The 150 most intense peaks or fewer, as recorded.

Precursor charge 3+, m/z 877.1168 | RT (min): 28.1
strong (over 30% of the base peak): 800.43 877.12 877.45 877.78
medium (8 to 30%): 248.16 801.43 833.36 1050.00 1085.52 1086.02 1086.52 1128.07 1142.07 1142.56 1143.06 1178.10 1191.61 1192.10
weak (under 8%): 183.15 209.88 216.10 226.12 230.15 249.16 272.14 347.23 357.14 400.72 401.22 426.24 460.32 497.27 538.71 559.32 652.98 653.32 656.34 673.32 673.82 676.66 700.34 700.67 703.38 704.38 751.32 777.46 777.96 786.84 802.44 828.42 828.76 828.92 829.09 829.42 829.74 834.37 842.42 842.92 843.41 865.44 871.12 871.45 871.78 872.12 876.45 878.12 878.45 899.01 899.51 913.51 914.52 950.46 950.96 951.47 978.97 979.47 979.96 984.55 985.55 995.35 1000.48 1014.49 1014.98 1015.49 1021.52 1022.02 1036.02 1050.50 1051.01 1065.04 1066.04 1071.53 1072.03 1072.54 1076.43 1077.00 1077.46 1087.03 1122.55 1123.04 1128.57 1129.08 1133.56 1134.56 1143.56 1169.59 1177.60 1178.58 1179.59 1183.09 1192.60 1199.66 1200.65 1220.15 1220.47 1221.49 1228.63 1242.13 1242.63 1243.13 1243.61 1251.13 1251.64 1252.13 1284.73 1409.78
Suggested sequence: RDGFGGQDGGELRPLQSEGAAALVTK (firm)
Mods: none; Formula: C111H181N35O39; Theoretical neutral mass: 2628.3256 Da; Precursor error: +1.1 ppm; Intensity explained: 67%; Species: Homo sapiens
Assignments:
ion	m/z
internal-QS	216.10
y2-H2O	230.15
y2	248.16
y2 M+1	249.16
b2	272.14
y3	347.23
internal-PLQS	426.24
y4	460.32
b13^2	673.32
b13^2 M+1	673.82
y15^2	777.46
y15^2 M+1	777.96
b8	833.36
b8 M+1	834.37
b16^2	842.42
b16^2 M+1	842.92
parent-H2O^3	871.12
parent-H2O^3 M+1	871.45
parent-H2O^3 M+2	871.78
parent-H2O^3 M+3	872.12
parent^3	877.12
parent^3 M+1	877.45
parent^3 M+2	877.78
y18^2	899.01
y18^2 M+1	899.51
b18^2	950.46
b18^2 M+1	950.96
b18^2 M+2	951.47
b19^2	978.97
b19^2 M+1	979.47
b19^2 M+2	979.96
b20^2	1014.49
b20^2 M+1	1014.98
b20^2 M+2	1015.49
b21^2	1050.00
b21^2 M+1	1050.50
b21^2 M+2	1051.01
b11	1076.43
b22-NH3^2	1077.00
b22^2	1085.52
b22^2 M+1	1086.02
b22^2 M+2	1086.52
b23-NH3^2	1133.56
b23^2	1142.07
b24-NH3^2	1183.09
b24^2	1191.61
y25-NH3^2	1228.63
b25^2	1242.13
b25^2 M+1	1242.63
b25^2 M+2	1243.13
y13	1284.73

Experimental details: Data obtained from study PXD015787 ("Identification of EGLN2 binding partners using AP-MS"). The sample originates from Homo sapiens. The study seeks substrates of the prolyl hydroxylase EglN2 in triple negative breast cancer by trapping enzyme-substrate complexes with DMOG (plus hypoxia) treatment. GST-control or GST-EglN2 pull-downs from HIF-1α-depleted breast cancer cells, under normoxia or hypoxia + DMOG, were analysed by LC-MS/MS to find binding partners. Experimental condition: material: cell lysate GST pull-down; extract: GST affinity purification, tryptic peptides. enzyme=trypsin. The peptide ions were fragmented by HCD; the mass spectrometer was Q Exactive.